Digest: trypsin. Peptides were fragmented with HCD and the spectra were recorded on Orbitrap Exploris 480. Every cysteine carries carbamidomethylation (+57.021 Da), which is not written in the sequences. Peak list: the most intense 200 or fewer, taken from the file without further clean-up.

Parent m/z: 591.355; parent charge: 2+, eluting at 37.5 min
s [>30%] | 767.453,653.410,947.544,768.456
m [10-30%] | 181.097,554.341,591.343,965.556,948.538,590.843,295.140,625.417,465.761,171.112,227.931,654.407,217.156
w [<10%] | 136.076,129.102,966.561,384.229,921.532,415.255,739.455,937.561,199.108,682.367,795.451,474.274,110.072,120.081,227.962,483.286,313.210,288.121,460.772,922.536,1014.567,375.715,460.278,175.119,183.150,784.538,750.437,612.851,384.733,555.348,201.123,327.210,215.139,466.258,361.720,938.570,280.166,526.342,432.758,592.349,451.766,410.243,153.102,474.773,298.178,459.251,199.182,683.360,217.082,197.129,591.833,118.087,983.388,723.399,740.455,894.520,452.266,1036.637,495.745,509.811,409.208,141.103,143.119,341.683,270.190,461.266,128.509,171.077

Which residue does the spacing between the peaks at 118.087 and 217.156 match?
It works out to 99.069, which fits valine (V) (residue mass 99.068).

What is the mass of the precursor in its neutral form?
1180.695 Da; that is (m/z − 1.00728) times 2.

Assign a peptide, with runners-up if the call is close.
IRVNAVNPTVV [99%]

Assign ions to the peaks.
118.087 y1, 143.119 internal AV-CO, 171.112 internal AV, 181.097 internal PT-H2O, 199.108 internal PT, 201.123 internal TV, 217.156 y2, 270.190 b2, 280.166 internal PTV-H2O, 298.178 internal PTV, 327.210 b6++, 375.715 b7-NH3++, 384.229 b7++, 384.733 b7++ iso1, 415.255 y4, 432.758 b8++, 474.274 b9-H2O++, 474.773 b9-H2O++ iso1, 483.286 b9++, 554.341 b5, 555.348 b5 iso1, 625.417 a6, 653.410 b6, 739.455 a7, 740.455 a7 iso1, 750.437 b7-NH3, 767.453 b7, 768.456 b7 iso1, 937.561 a9, 938.570 a9 iso1, 947.544 b9-H2O, 965.556 b9, 966.561 b9 iso1

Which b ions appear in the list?
b2, b5, b6, b7, b8 and b9.

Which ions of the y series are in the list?
y1, y2 and y4.